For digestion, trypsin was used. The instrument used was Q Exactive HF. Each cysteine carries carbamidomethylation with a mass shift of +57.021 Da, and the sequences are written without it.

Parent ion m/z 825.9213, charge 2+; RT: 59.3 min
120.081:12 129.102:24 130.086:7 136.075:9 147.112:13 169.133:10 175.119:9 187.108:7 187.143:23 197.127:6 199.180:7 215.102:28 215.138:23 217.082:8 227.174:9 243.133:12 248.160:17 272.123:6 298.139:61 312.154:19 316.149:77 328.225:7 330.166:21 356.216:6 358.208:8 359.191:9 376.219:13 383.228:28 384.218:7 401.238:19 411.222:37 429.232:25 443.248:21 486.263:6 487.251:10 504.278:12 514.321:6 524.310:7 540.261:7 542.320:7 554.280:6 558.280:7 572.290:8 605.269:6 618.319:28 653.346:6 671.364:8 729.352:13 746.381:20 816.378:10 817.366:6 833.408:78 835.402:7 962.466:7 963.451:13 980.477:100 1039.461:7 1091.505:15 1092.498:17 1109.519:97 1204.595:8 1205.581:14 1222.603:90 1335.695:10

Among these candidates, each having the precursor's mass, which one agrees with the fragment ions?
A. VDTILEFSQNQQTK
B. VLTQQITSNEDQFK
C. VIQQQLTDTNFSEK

A, peptide VDTILEFSQNQQTK. Matched b and y ions by option: 16 for A, 1 for B and 1 for C.

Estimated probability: 0.99
Ion assignments:
  120.081 Imm-F
  129.102 y1-H2O
  130.086 y1-NH3
  147.112 y1
  187.108 a2
  187.143 internal-TI-CO
  197.127 internal-TI-H2O
  199.180 internal-IL-CO
  215.102 b2
  215.138 internal-TI
  217.082 internal-DT
  227.174 internal-IL
  243.133 internal-LE
  248.160 y2
  298.139 b3-H2O
  312.154 internal-DTI-H2O
  316.149 b3
  328.225 internal-TIL
  330.166 internal-DTI
  356.216 internal-ILE
  358.208 y3-H2O
  359.191 y3-NH3
  376.219 y3
  401.238 a4
  411.222 b4-H2O
  429.232 b4
  443.248 internal-DTIL
  486.263 y4-H2O
  487.251 y4-NH3
  504.278 y4
  514.321 a5
  524.310 b5-H2O
  542.320 b5
  618.319 y5
  653.346 b6-H2O
  671.364 b6
  729.352 y6-NH3
  746.381 y6
  816.378 y7-NH3
  833.408 y7
  962.466 y8-H2O
  963.451 y8-NH3
  980.477 y8
  1091.505 y9-H2O
  1092.498 y9-NH3
  1109.519 y9
  1204.595 y10-H2O
  1205.581 y10-NH3
  1222.603 y10
  1335.695 y11